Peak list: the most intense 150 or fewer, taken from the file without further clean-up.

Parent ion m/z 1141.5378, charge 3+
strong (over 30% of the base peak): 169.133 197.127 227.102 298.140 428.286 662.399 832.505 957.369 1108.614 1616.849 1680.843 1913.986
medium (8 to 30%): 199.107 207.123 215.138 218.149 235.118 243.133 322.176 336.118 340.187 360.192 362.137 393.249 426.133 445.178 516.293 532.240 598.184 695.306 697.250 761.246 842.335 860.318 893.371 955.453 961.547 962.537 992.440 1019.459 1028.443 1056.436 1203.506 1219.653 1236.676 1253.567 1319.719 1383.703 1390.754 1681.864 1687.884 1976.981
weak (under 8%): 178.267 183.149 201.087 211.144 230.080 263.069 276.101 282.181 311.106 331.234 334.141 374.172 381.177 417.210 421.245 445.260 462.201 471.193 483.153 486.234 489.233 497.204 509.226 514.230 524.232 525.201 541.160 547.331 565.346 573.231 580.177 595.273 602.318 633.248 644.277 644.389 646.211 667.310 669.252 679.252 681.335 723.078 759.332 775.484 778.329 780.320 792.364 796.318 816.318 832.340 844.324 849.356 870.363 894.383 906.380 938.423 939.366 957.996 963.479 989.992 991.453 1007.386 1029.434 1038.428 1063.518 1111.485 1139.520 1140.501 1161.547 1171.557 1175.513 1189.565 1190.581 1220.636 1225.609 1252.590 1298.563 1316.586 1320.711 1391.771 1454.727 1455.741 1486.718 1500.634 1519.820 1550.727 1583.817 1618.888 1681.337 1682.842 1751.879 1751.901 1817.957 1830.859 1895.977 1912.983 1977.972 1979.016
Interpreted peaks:
y2 +AK	218.149
y3 +L	331.234
y4 +P	428.286
y5 +H	565.346
y6 +P	662.399
y7 +L	775.484
y8 +G	832.505
y9 +E	961.547
y10 +F	1108.614
y11 +Q	1236.676
y12 +M[Oxidation]	1383.703
y15 +PEA	1680.843
y16 +A	1751.879
b2 +EL	243.133
b3 +P	340.187
b5 +VY	602.318
b11	1298.563
y11-NH3	1219.653
y12-CH4SO	1319.719
y13-CH4SO	1390.754
y15-CH4SO	1616.849
y16-CH4SO	1687.884
y18-CH4SO	1913.986
b3-H2O	322.176
b4-H2O	421.245
a2	215.138
int PLA	282.181
int PEA	298.140
int FEG	334.141
int YGD	336.118
int PVY	360.192
int M[Oxidation]DV	362.137
int FPE	374.172
int PVYG	417.210
int DYM[Oxidation]	426.133
int PEAM[Oxidation]	445.178
int QFEG	462.201
int GDYM[Oxidation]	483.153
int PHPLA	516.293
int PEAPE	524.232
int YM[Oxidation]DV	525.201
int PVYGD	532.240
int DYM[Oxidation]D	541.160
int PEAM[Oxidation]Q	573.231
int PEAPEA	595.273
int PVYGDY	695.306
y12-CH4SO isotope	1320.711
Assignment: ELPVYGDYM[Oxidation]DVFPEAPEAM[Oxidation]QFEGLPHPLAK
Match confidence: 0.99
Lower-ranked matches: none in contention
Theoretical neutral mass: 3421.5887 Da | Precursor error: +0.8 ppm | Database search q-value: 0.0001 | Protein match: Uncharacterized protein (g.14810, A0A1B6EMM2) | Residues: 86-115 | Order not shown by the fragments: E1-L2, V4-Y5, G6-V11, F12-E14, P16-A18, A29-K30

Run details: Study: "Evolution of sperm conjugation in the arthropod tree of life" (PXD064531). Experimental condition: organism: Cuerna striata; material: spermatostyles (pooled from several males); extract: SDS-PAGE gel slice, in-gel tryptic digest; fraction: gel slice 3. The peptides result from digestion with trypsin. Recorded on Orbitrap Fusion Lumos.